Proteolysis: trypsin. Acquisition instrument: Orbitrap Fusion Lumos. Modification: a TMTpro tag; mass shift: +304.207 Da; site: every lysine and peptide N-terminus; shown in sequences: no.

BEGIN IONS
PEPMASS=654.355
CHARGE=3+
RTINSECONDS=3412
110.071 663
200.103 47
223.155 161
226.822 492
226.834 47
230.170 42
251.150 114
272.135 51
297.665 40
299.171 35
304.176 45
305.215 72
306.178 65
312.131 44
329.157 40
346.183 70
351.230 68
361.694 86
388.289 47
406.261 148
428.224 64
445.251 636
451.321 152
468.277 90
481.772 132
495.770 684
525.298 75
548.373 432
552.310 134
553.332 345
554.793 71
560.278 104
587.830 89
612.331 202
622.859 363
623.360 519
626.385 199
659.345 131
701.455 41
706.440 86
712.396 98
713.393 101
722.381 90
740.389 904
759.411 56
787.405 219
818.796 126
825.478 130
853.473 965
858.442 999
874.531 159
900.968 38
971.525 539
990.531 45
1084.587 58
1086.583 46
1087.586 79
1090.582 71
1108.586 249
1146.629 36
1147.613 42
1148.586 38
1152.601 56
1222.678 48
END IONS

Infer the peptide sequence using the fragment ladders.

Precursor m/z 654.355, charge 3+, neutral mass 1960.043 Da.

y ladder from the C-terminus, baseline water + proton = 19.018:
y(n) 346.183: +327.165 = an open gap
y(n) 445.251: +99.068 = V
y(n) 560.278: +115.027 = D
y(n) 659.345: +99.067 = V
y(n) 787.405: +128.060 = Q
y(n) 858.442: +71.037 = A
y(n) 971.525: +113.083 = L/I
y(n) 1108.586: +137.061 = H
From the last y ion up to MH+: 852.46 = an open gap

b series read N-terminus first; origin at a proton (1.007):
b1 468.277: +467.270 = Y with the terminal +304.21
b2 525.298: +57.021 = G
b3 612.331: +87.033 = S
b4 740.389: +128.058 = Q
b5 853.473: +113.084 = L/I
b6 990.531: +137.058 = H

From these steps alone: YGSQLHLAQVDV(327.165 Da). Mass does not tell L from I, so L stands for either.

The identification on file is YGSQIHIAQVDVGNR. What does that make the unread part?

327.165 Da is GNR, whose residues add up to 327.166.
Total: 1960.045 Da calculated, 1960.043 Da from the precursor.

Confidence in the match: 99%
Annotation:
346.183: y3
445.251: y4
560.278: y5
659.345: y6
787.405: y7
858.442: y8
971.525: y9
1108.586: y10
554.793: y10^2+
468.277: b1
525.298: b2
612.331: b3
740.389: b4
853.473: b5
990.531: b6
495.770: b6^2+
552.310: b7^2+
587.830: b8^2+
272.135: y2-17
329.157: y3-17
428.224: y4-17
1090.582: y10-18
722.381: b4-18
1086.583: b7-17
712.396: a4
825.478: a5
200.103: AQ internal
223.155: IH-28 internal
251.150: IH internal
299.171: AQV internal
110.071: immonium H
305.215: cleaved tag